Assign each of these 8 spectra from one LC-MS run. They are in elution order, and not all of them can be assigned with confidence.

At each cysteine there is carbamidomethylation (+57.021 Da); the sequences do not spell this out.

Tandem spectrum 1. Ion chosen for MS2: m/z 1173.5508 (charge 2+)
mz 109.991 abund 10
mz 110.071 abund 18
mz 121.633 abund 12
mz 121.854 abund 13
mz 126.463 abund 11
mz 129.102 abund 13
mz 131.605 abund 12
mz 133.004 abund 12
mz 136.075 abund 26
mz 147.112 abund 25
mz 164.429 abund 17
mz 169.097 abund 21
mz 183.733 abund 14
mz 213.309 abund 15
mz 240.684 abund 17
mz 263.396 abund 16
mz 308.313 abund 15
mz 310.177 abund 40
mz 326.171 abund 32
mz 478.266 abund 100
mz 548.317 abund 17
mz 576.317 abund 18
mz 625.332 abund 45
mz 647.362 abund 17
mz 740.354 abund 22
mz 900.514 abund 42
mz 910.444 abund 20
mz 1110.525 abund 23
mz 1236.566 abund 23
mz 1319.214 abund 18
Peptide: IEM[Oxidation]LHGGYGYVCPIDFPAYK
Probability correct: 90%
Modifications: oxidation on M3 | Explained intensity: 60% | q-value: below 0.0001 | Measured neutral mass: 2345.087 Da
Ion assignments: 147.112 = y1, 310.177 = y2, 478.266 = y4, 625.332 = y5, 740.354 = y6, 1110.525 = y9, 1236.566 = b11, 129.102 = y1-H2O, 326.171 = b3-CH4SO, 910.444 = b9-CH4SO, 169.097 = int PA, 110.071 = imm H, 136.075 = imm Y

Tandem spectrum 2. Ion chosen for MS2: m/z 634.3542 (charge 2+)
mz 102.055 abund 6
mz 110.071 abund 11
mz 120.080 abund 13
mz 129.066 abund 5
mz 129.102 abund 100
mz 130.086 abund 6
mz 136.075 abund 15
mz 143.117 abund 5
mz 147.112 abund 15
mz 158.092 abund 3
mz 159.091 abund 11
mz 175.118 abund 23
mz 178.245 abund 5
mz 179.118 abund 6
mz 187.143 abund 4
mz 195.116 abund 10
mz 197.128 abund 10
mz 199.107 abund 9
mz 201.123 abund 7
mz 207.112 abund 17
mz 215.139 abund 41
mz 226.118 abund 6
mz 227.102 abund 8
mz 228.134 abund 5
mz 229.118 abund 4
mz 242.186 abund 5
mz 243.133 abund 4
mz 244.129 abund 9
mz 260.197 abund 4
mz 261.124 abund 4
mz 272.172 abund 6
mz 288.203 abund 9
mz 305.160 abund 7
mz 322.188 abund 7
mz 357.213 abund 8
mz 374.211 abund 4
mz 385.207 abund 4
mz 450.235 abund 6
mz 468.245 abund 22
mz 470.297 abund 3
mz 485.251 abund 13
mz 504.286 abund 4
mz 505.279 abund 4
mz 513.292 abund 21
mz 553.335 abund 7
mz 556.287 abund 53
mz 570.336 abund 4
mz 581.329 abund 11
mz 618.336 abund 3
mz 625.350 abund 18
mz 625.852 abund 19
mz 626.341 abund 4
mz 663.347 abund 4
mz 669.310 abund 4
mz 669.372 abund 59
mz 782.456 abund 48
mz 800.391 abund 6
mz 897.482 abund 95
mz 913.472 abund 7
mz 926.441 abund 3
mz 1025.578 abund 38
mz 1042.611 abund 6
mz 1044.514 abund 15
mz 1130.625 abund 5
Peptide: EIKDIIAYFR
Probability correct: 99%
Modifications: none | Explained intensity: 62% | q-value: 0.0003 | Measured neutral mass: 1266.694 Da
Ion assignments: 175.118 = y1, 322.188 = y2, 485.251 = y3, 556.287 = y4, 669.372 = y5, 782.456 = y6, 897.482 = y7, 1025.578 = y8, 513.292 = y8²⁺, 243.133 = b2, 158.092 = y1-NH3, 305.160 = y2-NH3, 504.286 = y8-H2O²⁺, 468.245 = b4-H2O, 581.329 = b5-H2O, 102.055 = a1, 215.139 = a2, 625.350 = precursor-H2O²⁺, 201.123 = int DI-CO, 229.118 = int DI, 242.186 = int IK, 244.129 = int KD, 357.213 = int IKD, 470.297 = int IKDI, 120.080 = imm F, 136.075 = imm Y, 625.852 = precursor-H2O²⁺ iso1

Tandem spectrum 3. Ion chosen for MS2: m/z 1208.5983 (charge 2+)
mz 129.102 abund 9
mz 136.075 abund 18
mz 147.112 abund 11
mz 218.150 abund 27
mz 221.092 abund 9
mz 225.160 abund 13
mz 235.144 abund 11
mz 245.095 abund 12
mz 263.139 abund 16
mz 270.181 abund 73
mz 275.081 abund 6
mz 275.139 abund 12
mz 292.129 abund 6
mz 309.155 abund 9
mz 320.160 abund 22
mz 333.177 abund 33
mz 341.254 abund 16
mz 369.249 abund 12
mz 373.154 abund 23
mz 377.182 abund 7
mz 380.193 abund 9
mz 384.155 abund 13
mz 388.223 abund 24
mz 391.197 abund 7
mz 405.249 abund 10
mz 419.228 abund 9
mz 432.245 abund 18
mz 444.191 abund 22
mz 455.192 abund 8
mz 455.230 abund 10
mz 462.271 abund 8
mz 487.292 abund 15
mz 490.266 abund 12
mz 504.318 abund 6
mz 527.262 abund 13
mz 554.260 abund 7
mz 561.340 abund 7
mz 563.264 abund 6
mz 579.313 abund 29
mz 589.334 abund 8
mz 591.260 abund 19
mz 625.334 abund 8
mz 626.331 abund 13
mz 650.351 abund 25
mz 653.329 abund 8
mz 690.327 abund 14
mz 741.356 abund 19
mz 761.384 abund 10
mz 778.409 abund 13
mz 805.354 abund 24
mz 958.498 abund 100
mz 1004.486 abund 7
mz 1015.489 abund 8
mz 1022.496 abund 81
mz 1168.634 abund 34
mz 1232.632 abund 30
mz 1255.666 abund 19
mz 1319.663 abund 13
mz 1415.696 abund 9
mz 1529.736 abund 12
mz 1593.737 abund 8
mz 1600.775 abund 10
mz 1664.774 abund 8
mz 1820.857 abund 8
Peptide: VGIVYGYANCSPLPM[Oxidation]QAFVDAK
Probability correct: 90%
Modifications: oxidation on M15 | Explained intensity: 77% | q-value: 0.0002 | Measured neutral mass: 2415.182 Da
Ion assignments: 147.112 = y1, 218.150 = y2, 333.177 = y3, 432.245 = y4, 579.313 = y5, 650.351 = y6, 778.409 = y7, 1022.496 = y9, 1232.632 = y11, 1319.663 = y12, 1593.737 = y14, 1664.774 = y15, 270.181 = b3, 369.249 = b4, 589.334 = b6, 761.384 = y7-NH3, 958.498 = y9-CH4SO, 1004.486 = y9-H2O, 1168.634 = y11-CH4SO, 1255.666 = y12-CH4SO, 1415.696 = y13-CH4SO, 1529.736 = y14-CH4SO, 1600.775 = y15-CH4SO, 1820.857 = y17-CH4SO, 129.102 = a2, 341.254 = a4, 561.340 = a6, 221.092 = int YG, 235.144 = int VY-CO, 245.095 = int PM[Oxidation], 263.139 = int VY, 275.081 = int NC, 292.129 = int GYA, 320.160 = int VYG, 373.154 = int PM[Oxidation]Q, 384.155 = int YGY, 444.191 = int PM[Oxidation]QA, 455.192 = int YGYA, 455.230 = int PLPM[Oxidation], 591.260 = int PM[Oxidation]QAF, 690.327 = int PM[Oxidation]QAFV, 136.075 = imm Y

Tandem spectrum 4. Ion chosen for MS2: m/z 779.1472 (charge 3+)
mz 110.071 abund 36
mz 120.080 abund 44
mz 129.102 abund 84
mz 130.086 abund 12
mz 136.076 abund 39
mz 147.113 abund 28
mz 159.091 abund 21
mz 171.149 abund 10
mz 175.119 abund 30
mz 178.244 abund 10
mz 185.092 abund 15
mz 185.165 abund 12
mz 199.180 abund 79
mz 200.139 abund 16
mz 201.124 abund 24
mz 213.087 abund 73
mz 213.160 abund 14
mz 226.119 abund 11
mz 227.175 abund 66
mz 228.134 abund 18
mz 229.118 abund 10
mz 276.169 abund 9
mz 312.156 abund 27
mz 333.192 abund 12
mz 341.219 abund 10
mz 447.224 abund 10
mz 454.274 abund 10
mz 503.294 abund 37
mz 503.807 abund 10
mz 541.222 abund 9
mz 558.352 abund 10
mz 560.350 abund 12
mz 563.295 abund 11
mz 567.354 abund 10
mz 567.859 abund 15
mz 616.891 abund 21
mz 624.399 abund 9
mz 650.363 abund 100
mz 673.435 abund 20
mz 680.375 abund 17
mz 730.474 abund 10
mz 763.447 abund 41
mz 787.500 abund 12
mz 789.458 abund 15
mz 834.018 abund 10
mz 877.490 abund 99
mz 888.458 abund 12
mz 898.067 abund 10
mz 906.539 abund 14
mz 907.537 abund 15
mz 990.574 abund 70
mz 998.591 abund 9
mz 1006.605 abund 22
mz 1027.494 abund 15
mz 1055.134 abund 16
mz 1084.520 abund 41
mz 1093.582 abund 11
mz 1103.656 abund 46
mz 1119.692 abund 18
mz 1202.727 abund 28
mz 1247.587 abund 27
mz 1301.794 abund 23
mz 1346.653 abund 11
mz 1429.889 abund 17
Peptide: LLLSDKHVKVVLINIFGGITR
Probability correct: 99%
Modifications: none | Explained intensity: 59% | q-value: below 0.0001 | Species: Prevotella intermedia | Measured neutral mass: 2334.420 Da
Ion assignments: 175.119 = y1, 276.169 = y2, 503.294 = y5, 650.363 = y6, 763.447 = y7, 877.490 = y8, 990.574 = y9, 1103.656 = y10, 1202.727 = y11, 1301.794 = y12, 1429.889 = y13, 998.591 = y18²⁺, 1055.134 = y19²⁺, 227.175 = b2, 906.539 = b8, 567.354 = b10²⁺, 616.891 = b11²⁺, 673.435 = b12²⁺, 789.458 = b7-H2O, 558.352 = b10-H2O²⁺, 199.180 = a2, 185.165 = int VL-CO, 200.139 = int IN-CO, 201.124 = int LS, 213.160 = int VL, 228.134 = int IN, 341.219 = int LIN, 110.071 = imm H, 120.080 = imm F, 907.537 = b8 iso1

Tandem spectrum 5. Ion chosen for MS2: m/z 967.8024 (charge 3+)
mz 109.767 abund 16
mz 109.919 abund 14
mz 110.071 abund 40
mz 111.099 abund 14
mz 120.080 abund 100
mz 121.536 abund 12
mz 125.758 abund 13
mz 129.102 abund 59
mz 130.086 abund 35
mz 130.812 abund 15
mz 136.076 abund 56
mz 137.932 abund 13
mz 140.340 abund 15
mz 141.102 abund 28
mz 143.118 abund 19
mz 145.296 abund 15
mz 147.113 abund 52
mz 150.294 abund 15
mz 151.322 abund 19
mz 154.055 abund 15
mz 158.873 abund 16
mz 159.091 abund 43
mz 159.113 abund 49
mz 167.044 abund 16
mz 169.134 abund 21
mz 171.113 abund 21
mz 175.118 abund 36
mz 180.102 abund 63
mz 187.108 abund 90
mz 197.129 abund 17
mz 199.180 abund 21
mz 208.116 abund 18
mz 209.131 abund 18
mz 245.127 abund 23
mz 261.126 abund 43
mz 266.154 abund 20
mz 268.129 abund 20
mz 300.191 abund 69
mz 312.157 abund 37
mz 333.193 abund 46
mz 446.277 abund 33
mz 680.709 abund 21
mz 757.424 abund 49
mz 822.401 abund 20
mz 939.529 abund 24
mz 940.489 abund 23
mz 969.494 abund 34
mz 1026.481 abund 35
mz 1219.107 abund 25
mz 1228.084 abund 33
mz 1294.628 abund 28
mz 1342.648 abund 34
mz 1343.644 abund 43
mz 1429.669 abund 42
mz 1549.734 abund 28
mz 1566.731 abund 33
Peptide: SVLM[Oxidation]GFGLESNAIHSPNENMPVDLWK
Probability correct: 90%
Modifications: oxidation on M4 | Explained intensity: 57% | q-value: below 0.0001 | Measured neutral mass: 2900.385 Da
Ion assignments: 147.113 = y1, 333.193 = y2, 446.277 = y3, 757.424 = y6, 1342.648 = y11, 1429.669 = y12, 1566.731 = y13, 1228.084 = y22²⁺, 187.108 = b2, 300.191 = b3, 129.102 = y1-H2O, 130.086 = y1-NH3, 159.113 = a2, 143.118 = int GL-CO, 169.134 = int PV-CO, 171.113 = int GL, 197.129 = int PV, 261.126 = int LM[Oxidation], 312.157 = int PVD, 110.071 = imm H, 120.080 = imm F, 159.091 = imm W, 1343.644 = y11 iso1

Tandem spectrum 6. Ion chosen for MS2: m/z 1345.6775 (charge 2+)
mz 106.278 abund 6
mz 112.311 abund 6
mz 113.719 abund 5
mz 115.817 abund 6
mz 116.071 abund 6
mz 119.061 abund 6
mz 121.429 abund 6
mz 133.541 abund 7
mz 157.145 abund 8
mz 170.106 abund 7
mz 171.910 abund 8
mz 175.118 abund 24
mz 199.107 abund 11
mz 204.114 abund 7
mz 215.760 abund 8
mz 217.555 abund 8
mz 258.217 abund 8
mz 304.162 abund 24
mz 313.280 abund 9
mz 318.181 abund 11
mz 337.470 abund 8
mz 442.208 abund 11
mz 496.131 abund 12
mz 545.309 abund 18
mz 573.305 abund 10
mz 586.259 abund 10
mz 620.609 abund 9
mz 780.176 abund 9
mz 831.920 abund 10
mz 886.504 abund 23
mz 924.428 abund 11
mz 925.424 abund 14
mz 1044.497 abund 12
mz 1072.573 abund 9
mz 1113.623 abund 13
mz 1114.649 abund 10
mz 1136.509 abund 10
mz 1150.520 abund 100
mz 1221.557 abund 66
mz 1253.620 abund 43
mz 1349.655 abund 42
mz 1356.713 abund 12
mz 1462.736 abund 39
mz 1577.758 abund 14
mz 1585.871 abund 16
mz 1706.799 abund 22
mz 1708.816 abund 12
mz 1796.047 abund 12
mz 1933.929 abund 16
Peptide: IAPTFGGINLEDIKAPECFAIEER
Probability correct: 90%
Modifications: only the fixed ones | Explained intensity: 55% | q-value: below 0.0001 | Measured neutral mass: 2689.340 Da
Ion assignments: 175.118 = y1, 304.162 = y2, 924.428 = y7, 1150.520 = y9, 1221.557 = y10, 1349.655 = y11, 1462.736 = y12, 1577.758 = y13, 1706.799 = y14, 1933.929 = y16, 1253.620 = y22²⁺, 199.107 = int PT, 573.305 = int PTFGGI

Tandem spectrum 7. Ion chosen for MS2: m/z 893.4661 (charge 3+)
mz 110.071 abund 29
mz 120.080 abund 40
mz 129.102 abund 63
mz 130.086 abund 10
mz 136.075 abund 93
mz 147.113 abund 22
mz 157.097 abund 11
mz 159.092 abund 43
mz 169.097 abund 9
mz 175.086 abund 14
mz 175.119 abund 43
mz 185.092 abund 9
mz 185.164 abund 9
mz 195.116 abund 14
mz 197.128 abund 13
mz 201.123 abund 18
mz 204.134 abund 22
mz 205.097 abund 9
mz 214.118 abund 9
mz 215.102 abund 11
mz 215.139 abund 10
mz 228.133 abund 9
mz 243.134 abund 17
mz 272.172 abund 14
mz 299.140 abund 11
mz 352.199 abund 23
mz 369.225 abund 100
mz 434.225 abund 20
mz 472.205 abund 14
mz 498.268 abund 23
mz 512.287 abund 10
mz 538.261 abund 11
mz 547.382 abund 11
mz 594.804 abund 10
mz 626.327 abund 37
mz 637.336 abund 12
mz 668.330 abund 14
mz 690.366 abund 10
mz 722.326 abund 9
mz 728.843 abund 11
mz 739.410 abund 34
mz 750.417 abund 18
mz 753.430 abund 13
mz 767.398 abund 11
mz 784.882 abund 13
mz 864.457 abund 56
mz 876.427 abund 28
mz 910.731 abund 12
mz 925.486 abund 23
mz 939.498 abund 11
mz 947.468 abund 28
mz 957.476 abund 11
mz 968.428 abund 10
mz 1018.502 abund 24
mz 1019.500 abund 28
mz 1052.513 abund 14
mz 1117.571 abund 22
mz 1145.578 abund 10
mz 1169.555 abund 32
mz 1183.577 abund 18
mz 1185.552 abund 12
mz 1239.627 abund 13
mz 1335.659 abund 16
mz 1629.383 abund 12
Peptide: VSVHDVINPSTGELIVAAGEEITEAK
Probability correct: 90%
Modifications: none | Explained intensity: 32% | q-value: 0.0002 | Species: Prevotella intermedia | Measured neutral mass: 2677.376 Da
Ion assignments: 147.113 = y1, 690.366 = y6, 876.427 = y8, 947.468 = y9, 1018.502 = y10, 1117.571 = y11, 538.261 = b5, 750.417 = b7, 864.457 = b8, 1335.659 = b13, 668.330 = b13²⁺, 129.102 = y1-H2O, 130.086 = y1-NH3, 201.123 = y2-NH3, 169.097 = b2-H2O, 594.804 = b12-H2O²⁺, 472.205 = int PSTGE, 110.071 = imm H, 1019.500 = y10 iso1

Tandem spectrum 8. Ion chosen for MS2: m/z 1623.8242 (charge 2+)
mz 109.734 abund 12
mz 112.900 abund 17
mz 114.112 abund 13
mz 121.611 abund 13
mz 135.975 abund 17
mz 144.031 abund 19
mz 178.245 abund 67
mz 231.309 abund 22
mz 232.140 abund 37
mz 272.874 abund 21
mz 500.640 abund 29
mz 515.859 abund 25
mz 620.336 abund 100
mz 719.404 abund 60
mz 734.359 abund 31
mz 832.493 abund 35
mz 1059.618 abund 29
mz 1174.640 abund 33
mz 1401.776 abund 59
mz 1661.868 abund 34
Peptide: GIAQDAIVM[Oxidation]NTDDLLCVGAVDNILVSSTIGR
Probability correct: 60%
Measured neutral mass: 3245.634 Da
Ion assignments: 232.140 = y2, 620.336 = y6, 719.404 = y7, 832.493 = y8, 1059.618 = y10, 1174.640 = y11, 1401.776 = y14

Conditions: The sample was sourced from Prevotella intermedia ATCC 25611 = DSM 20706. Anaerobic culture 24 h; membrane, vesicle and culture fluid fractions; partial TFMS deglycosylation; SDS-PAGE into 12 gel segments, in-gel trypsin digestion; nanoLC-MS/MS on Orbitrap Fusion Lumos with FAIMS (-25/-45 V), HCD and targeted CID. Peptides were produced with trypsin as the protease. Instrument = Orbitrap Fusion Lumos.